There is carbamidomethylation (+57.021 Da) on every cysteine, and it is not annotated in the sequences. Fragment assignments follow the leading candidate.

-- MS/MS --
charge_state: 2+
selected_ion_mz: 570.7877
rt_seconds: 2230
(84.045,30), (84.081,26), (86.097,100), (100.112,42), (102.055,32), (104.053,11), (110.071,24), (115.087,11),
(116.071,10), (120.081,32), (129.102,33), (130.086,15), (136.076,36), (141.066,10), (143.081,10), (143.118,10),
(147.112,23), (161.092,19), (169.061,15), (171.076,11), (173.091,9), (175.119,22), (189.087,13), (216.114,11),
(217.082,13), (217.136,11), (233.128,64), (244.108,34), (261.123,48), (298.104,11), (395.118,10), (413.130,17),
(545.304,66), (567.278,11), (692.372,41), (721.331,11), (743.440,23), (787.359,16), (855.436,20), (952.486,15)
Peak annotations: y1 +R 175.12 | y5 545.30 | y6 +F 692.37 | y7 +Y 855.44 | y8 +P 952.49 | b2 +TS 189.09 | b2-H2O 171.08 | a2 161.09 | immonium F 120.08 | immonium Y 136.08
Candidates, best first:
- TSPYFPTTAR, 99%
Modifications: none; Formula: C52H77N13O16; Theoretical neutral mass: 1139.5611 Da; Intensity explained: 28%; Backbone bonds with an ion: 5 of 9; From protein: Electrogenic sodium bicarbonate cotransporter 1 (SLC4A4, Q9Y6R1); Organism: Homo sapiens; Residues the ladder does not order: T1-S2, P6-A9

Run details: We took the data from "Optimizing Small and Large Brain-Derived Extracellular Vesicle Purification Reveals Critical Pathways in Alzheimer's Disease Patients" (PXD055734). Source organism: Homo sapiens. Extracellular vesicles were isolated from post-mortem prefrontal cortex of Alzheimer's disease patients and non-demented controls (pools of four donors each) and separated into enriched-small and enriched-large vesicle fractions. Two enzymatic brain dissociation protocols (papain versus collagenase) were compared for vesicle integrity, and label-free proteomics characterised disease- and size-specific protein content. Proteins were cut into peptides with trypsin. Setup: Q Exactive, HCD.